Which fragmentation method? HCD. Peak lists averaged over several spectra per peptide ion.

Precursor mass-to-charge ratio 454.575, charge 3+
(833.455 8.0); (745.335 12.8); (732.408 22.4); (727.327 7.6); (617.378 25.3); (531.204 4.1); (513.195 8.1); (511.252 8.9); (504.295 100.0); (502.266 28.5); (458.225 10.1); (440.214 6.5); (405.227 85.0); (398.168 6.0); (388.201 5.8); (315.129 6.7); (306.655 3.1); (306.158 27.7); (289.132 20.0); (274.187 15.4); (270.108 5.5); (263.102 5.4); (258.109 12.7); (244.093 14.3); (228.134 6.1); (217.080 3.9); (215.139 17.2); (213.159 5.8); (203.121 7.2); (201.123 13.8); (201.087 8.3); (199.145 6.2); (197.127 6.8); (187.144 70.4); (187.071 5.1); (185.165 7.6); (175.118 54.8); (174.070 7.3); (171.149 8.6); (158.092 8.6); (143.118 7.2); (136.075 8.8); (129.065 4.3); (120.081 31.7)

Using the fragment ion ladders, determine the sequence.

Precursor m/z 454.575 at 3+ works out to 1360.703 Da neutral mass.

Here is the y series, read from the C-terminus and starting from water plus a proton (19.018):
y1 175.118: +156.100 = R
y2 306.158: +131.040 = M
y3 405.227: +99.069 = V
y4 504.295: +99.068 = V
y5 617.378: +113.083 = L/I
y6 732.408: +115.030 = D
y7 833.455: +101.047 = T
Gap from the last y ion to MH+: 528.26 = an unread stretch

b ladder, read from the N-terminal end, beginning with a proton (1.007):
b2 215.139: +214.132 = tentatively L/I + T, order unknown
b(n) 458.225: +243.086 = tentatively D + Q, or E + N, or G + W, order unknown
b(n) 745.335: +287.110 = tentatively T + W, order unknown

Joining the ladders at b 458.225 and y 833.455: 71.04 = A

What the steps support is [214.132 Da][243.086 Da]ATDLVVMR; they leave the rest open. Each L may be isoleucine.

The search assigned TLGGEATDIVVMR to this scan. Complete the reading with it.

- TL: calculated 214.132, observed 214.132
- GGE: calculated 243.086, observed 243.086
The peptide's calculated mass is 1360.702 Da.

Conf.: secure, 99%
Peak labels:
158.092 → y1-NH3+
171.149 → VV-CO internal
175.118 → y1+
185.165 → IV-CO internal
187.071 → GE internal
187.144 → a2+
197.127 → b2-H2O+
199.145 → VV internal
201.087 → EA internal
213.159 → IV internal
215.139 → b2+
217.080 → TD internal
228.134 → LGG internal
244.093 → GGE internal
258.109 → GEA internal
289.132 → y2-NH3+
306.158 → y2+
315.129 → GGEA internal
388.201 → y3-NH3+
405.227 → y3+
440.214 → b5-H2O+
458.225 → b5+
504.295 → y4+
511.252 → b6-H2O+
617.378 → y5+
727.327 → b8-H2O+
732.408 → y6+
745.335 → b8+
833.455 → y7+